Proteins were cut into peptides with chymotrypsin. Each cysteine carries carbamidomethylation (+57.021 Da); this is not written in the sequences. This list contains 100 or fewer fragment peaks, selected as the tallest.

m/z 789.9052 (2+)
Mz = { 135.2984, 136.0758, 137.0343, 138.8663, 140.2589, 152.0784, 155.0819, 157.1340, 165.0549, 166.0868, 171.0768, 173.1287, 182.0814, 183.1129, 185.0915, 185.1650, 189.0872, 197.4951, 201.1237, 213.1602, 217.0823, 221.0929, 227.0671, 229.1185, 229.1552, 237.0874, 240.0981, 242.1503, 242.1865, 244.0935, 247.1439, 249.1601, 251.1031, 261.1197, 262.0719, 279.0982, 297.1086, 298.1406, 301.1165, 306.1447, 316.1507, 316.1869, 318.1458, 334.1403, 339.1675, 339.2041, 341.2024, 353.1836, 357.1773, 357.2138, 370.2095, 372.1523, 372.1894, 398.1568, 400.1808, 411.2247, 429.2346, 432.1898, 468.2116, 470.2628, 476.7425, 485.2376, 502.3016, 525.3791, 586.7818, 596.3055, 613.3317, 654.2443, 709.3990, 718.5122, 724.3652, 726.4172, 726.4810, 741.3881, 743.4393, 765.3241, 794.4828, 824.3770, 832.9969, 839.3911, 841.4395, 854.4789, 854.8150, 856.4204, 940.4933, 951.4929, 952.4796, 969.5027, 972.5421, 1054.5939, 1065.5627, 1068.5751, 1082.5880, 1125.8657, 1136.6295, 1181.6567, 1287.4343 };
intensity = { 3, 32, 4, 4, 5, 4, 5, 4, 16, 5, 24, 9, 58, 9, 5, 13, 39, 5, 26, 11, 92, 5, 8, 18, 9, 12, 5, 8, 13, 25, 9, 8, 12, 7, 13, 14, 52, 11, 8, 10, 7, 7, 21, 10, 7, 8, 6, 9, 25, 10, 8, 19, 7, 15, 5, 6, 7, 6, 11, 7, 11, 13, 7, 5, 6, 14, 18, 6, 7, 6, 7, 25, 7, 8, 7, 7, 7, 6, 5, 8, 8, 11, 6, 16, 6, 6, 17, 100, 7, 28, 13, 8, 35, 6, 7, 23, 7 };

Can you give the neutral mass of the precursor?
1577.796 Da; that is (m/z − 1.00728) times 2.

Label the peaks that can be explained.
y1 +Y 182.0814, y2 +D 297.1086, y3 +T 398.1568, b2 +IK 242.1865, b3 +D 357.2138, b5 +QQ 613.3317, b6 +L 726.4172, b7 +Q 854.4789, b8 +D 969.5027, b9 +L 1082.5880, b10 +V 1181.6567, y2-18 279.0982, y12-18^2+ 724.3652, b3-18 339.2041, b5-17 596.3055, b8-18 951.4929, b8-17 952.4796, b8-17^2+ 476.7425, b9-17 1065.5627, a9 1054.5939, internal-VTD-18 298.1406, internal-VTD 316.1507, internal-LQD 357.1773, internal-QQL 370.2095, internal-DQQ 372.1523, internal-KDQ 372.1894, internal-DLVT 429.2346, internal-LQDL 470.2628, internal-DQQL 485.2376, immonium Y 136.0758

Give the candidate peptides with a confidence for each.
1. IKDQQLQDLVTDY | 99%